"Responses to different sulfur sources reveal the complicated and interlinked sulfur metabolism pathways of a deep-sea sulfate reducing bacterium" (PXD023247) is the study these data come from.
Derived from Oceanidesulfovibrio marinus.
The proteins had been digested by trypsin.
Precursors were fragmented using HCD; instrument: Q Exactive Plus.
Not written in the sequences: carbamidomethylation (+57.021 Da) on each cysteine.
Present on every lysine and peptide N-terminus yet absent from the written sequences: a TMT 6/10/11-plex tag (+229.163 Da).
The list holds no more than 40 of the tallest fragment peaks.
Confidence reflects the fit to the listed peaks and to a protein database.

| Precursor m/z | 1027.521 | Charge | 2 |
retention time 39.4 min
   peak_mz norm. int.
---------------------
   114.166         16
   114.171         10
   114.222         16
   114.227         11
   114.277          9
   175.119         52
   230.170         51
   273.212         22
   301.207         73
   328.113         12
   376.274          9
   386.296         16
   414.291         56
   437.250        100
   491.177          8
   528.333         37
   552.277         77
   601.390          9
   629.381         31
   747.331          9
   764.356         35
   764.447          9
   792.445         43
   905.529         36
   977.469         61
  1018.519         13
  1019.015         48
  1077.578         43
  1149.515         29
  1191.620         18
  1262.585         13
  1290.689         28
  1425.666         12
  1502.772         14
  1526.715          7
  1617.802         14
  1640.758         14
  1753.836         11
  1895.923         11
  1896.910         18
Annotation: y3 at 437.250; y4 at 552.277; b1 at 301.207; y8 at 977.469; b2 at 414.291; y1 at 175.119; cleaved tag at 230.170; p-NH3²⁺ at 1019.015; b5 at 792.445; b8 at 1077.578; b3 at 528.333; b6 at 905.529; y6 at 764.356; b4 at 629.381; y10 at 1149.515; b10 at 1290.689; a1 at 273.212; b9 at 1191.620; a2 at 386.296; b13 at 1617.802; y14 at 1640.758; b12 at 1502.772; p-H2O²⁺ at 1018.519; y12 at 1425.666; int. PDD at 328.113; y15 at 1753.836; y6-NH3 at 747.331; a4 at 601.390; a5 at 764.447; int. PDDY at 491.177; y13 at 1526.715
Shortlist:
  AINTYIGDNVPDDYVR (prob. 0.99)
Molecular formula: C88[13C]4H141N22[15N]O30; Theoretical neutral mass: 2053.0319 Da; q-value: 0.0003; Source protein: Adenylyl-sulfate reductase subunit alpha (DQK91_00230, A0A6P1ZPA3); Location: 76-91; Precursor neutral mass: 2053.027 Da; Residues the ladder does not order: G7-D8, P11-D12, Y14-V15